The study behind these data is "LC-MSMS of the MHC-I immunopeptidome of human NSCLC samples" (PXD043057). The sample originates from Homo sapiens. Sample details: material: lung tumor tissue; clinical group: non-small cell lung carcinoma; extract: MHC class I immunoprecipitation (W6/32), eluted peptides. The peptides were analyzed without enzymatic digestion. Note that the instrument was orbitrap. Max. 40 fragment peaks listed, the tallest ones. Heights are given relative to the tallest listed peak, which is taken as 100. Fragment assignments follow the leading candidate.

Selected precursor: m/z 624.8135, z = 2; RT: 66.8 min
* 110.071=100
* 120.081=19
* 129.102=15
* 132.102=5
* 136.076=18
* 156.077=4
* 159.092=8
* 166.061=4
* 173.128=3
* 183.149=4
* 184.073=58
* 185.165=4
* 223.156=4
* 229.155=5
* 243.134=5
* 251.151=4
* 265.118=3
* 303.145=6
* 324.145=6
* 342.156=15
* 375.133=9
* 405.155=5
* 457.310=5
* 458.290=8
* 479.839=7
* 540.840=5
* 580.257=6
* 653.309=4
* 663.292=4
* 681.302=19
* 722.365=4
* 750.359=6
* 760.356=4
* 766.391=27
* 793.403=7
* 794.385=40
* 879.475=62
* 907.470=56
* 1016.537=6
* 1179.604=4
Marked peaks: [(342.156, "y2"), (580.257, "b4"), (681.302, "b5"), (794.385, "b6"), (907.470, "b7"), (324.145, "y2-H2O"), (303.145, "b2-NH3"), (663.292, "b5-H2O"), (653.309, "a5"), (766.391, "a6"), (879.475, "a7"), (223.156, "int(LH-CO)"), (251.151, "int(LH)"), (110.071, "immonium H"), (136.076, "immonium Y"), (159.092, "immonium W")]
Proposed sequence: YRMETILHW
Estimated probability: 0.98
Modified residues: none | Chemical formula: C58H85N15O14S | Theoretical neutral mass: 1247.6121 Da | Precursor error: +0.3 ppm | Share of listed intensity explained: 66% | Backbone bonds with an ion: 4 of 8 | Taxon: Homo sapiens | Order taken from the database: Y1-E4, H8-W9